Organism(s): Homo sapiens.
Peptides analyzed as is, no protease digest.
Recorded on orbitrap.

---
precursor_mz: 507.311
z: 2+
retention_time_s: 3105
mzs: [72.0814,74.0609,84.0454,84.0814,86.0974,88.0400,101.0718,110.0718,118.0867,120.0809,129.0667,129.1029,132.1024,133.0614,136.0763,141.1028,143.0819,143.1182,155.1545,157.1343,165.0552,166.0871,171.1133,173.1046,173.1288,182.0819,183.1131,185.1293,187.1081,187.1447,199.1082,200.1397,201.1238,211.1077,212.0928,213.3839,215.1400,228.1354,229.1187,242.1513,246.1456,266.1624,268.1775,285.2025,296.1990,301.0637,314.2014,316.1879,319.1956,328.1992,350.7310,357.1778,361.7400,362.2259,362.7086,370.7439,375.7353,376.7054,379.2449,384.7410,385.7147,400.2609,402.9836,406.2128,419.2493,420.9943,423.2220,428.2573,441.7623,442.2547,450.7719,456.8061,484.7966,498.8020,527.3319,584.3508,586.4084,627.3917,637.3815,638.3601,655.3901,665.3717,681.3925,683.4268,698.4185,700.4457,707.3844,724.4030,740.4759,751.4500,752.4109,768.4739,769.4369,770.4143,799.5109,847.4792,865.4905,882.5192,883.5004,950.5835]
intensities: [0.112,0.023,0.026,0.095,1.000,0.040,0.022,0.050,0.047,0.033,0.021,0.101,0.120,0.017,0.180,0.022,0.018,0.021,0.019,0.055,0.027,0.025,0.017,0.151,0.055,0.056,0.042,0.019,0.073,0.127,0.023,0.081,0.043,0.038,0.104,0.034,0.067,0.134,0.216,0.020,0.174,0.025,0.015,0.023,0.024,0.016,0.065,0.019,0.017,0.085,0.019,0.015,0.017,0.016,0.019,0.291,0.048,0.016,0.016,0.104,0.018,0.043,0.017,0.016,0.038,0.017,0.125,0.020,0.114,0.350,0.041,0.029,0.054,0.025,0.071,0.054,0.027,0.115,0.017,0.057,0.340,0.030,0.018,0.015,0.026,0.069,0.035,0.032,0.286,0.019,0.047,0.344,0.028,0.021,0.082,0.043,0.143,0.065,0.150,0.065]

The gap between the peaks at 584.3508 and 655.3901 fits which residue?
The match is alanine (A): gap 71.0393, residue mass 71.0371.

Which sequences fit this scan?
1) KRIEGALNL (99%)

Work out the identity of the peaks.
- 132.1024: y1
- 246.1456: y2
- 285.2025: b2
- 527.3319: b4
- 584.3508: b5
- 655.3901: b6
- 328.1992: b6^2
- 768.4739: b7
- 384.7410: b7^2
- 882.5192: b8
- 441.7623: b8^2
- 228.1354: y2-18
- 229.1187: y2-17
- 268.1775: b2-17
- 637.3815: b6-18
- 638.3601: b6-17
- 319.1956: b6-18^2
- 751.4500: b7-17
- 375.7353: b7-18^2
- 865.4905: b8-17
- 627.3917: a6
- 740.4759: a7
- 498.8020: prec-17^2
- 101.0718: internal-GA-28
- 129.0667: internal-GA
- 157.1343: internal-AL-28
- 185.1293: internal-AL
- 242.1513: internal-GAL
- 84.0454: immonium E-18
- 84.0814: immonium K-17
- 86.0974: immonium L/I

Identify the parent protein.
Suppressor of tumorigenicity 7 protein-like (ST7L, Q8TDW4), residues 450 to 458.

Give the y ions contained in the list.
y1 and y2.